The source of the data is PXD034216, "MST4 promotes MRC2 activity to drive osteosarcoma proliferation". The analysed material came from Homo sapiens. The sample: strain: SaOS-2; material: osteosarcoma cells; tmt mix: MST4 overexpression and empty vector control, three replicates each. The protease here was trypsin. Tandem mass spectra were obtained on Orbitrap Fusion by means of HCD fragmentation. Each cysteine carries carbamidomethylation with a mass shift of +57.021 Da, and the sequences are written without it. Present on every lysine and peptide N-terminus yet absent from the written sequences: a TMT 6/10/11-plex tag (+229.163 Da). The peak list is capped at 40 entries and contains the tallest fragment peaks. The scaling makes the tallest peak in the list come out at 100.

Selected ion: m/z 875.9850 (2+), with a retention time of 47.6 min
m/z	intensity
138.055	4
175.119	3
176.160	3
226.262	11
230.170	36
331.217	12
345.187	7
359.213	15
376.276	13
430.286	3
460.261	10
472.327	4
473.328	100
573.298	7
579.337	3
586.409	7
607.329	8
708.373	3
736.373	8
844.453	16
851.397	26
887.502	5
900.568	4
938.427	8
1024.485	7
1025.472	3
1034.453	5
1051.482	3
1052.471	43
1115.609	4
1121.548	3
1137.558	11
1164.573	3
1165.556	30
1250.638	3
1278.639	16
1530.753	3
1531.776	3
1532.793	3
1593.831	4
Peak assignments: {"intact tag": 230.170, "a1": 331.217, "b1": 359.213, "y1": 376.276, "b2": 460.261, "y2": 473.328, "a3": 579.337, "y3": 586.409, "b3": 607.329, "a4": 708.373, "b4": 736.373, "b5": 851.397, "y6": 900.568, "b6": 938.427, "b7-H2O": 1034.453, "b7": 1052.471, "a8": 1137.558, "b8": 1165.556, "a9": 1250.638, "b9": 1278.639}
Rank 1: ETFEDSNLIPK, probability 0.99
Calculated monoisotopic mass: 1749.9555 Da; Mass error: -0.0 ppm; Explained intensity: 79%; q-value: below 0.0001; Measured neutral mass: 1749.955 Da